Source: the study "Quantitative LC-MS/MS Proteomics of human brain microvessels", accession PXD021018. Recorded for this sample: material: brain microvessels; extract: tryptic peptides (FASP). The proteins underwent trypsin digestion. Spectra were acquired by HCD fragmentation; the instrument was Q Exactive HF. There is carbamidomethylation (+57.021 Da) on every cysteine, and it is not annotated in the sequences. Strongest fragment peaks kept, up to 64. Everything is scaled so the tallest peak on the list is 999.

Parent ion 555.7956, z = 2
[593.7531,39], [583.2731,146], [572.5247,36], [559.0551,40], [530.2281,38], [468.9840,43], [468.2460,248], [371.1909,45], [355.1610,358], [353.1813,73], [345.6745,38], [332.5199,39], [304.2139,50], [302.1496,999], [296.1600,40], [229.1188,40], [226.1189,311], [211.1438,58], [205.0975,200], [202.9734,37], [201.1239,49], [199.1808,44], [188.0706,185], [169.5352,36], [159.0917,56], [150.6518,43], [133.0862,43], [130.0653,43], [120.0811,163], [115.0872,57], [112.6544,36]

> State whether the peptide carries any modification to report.
No reportable modification.

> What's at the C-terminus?
W (tryptophan).

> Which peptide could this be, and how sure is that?
LDPQELLPW
Chance of being right: 0.98

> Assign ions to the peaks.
{"205.0975": "y1", "302.1496": "y2", "229.1188": "b2", "583.2731": "b5", "201.1239": "a2", "211.1438": "internal LP", "226.1189": "internal PQ", "353.1813": "internal QEL-H2O", "355.1610": "internal PQE", "371.1909": "internal QEL", "468.2460": "internal PQEL", "159.0917": "W immonium"}

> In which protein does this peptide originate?
Reticulocalbin-2 (RCN2, Q14257), residues 247 to 255.

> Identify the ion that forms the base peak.
mz=302.1496; ion=y2; description=the last 2 residues (PW), charge 1+

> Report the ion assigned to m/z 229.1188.
m/z 229.1188 is b2: the first 2 residues (LD), charge 1+.